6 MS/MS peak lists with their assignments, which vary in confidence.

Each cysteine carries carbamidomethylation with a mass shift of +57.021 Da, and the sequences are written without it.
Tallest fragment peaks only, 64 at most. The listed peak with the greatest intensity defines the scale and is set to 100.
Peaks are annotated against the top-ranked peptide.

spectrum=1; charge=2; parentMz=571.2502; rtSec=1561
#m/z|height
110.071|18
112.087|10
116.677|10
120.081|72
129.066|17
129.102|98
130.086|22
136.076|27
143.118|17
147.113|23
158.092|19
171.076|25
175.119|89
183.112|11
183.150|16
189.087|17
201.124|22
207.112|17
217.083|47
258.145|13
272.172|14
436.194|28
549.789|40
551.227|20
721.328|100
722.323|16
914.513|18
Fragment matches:
175.119 y1+ +R
436.194 y3+ +TC
551.227 y4+ +D
721.328 y6+ +GI
217.083 b2+ +TD
158.092 y1-NH3+
189.087 a2+
112.087 imm(R-NH3)
120.081 imm(F)
Best candidate: TDGFGIDTCR
Conf.: 85%
Protein match: Calpain small subunit 1 (CAPNS1, P04632) | Order not shown by the fragments: T1-D2, G3-F4, G5-I6, T8-C9

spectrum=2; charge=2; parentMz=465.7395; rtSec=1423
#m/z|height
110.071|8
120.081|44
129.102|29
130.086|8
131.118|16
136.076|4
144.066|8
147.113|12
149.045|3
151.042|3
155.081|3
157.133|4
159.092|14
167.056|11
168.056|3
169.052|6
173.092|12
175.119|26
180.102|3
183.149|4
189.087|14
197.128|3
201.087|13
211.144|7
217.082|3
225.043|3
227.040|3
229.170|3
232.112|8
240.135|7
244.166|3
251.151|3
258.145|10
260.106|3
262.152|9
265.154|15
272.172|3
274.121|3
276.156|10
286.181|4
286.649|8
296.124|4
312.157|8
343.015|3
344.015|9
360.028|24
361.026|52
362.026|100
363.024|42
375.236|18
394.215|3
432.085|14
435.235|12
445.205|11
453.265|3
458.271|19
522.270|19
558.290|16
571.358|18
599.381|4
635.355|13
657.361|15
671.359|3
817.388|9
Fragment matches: nothing assigned
Best candidate: unassigned

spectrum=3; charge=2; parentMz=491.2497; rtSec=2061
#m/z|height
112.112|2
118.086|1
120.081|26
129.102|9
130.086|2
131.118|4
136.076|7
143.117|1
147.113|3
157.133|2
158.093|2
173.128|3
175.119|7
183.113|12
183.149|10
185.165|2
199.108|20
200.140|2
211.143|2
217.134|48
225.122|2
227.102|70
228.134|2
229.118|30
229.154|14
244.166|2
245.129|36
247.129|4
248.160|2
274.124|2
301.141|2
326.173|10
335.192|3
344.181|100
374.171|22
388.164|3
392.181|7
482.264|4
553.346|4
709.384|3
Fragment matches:
147.113 y1+ +K
248.160 y2+ +T
335.192 y3+ +S
482.264 y4+ +F
229.118 b2+ +LD
326.173 b3+ +P
129.102 y1-H2O+
130.086 y1-NH3+
120.081 imm(F)
Best candidate: LDPSSFSTK
Conf.: 80%

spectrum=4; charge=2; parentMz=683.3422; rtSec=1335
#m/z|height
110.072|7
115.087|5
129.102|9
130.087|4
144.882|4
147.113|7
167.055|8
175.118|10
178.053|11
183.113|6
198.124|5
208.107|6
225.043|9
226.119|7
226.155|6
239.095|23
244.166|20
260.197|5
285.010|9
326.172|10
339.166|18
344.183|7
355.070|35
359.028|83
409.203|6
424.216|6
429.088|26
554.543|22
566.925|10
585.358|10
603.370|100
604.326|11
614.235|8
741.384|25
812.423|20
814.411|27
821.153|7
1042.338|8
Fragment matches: nothing assigned
Best candidate: no reliable match

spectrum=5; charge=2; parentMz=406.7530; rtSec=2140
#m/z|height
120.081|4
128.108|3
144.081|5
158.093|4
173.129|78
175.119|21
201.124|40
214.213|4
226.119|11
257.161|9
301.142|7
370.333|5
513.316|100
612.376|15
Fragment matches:
175.119 y1+ +R
513.316 y4+ +PQL
257.161 y4++
201.124 b2+ +SL
158.093 y1-NH3+
173.129 a2+
226.119 int. PQ
Best candidate: SLVPQLR
Conf.: 55%

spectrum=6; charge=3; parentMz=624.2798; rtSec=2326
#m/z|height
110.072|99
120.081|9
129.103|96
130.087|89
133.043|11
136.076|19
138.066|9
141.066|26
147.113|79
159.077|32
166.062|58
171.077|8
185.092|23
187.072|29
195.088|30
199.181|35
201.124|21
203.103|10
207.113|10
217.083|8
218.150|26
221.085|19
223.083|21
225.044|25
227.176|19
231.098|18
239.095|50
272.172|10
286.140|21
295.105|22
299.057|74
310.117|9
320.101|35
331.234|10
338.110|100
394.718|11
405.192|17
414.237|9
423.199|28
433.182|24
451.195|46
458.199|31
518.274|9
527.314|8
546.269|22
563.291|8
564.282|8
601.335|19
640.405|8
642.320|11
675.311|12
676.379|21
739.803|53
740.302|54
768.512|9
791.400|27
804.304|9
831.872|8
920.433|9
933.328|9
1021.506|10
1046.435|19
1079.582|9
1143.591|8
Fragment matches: nothing assigned
Best candidate: no confident match

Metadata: Material from Homo sapiens was analysed. Recorded for this sample: material: cell lysate immunoprecipitate; genotype: stable Flag-TfR1 expression; treatment: anti-Flag pull-down (bait Flag-TfR1); extract: anti-Flag immunoprecipitation, gel-excised tryptic digest. Proteolytic enzyme: trypsin. MS/MS on Q Exactive, fragmentation by HCD.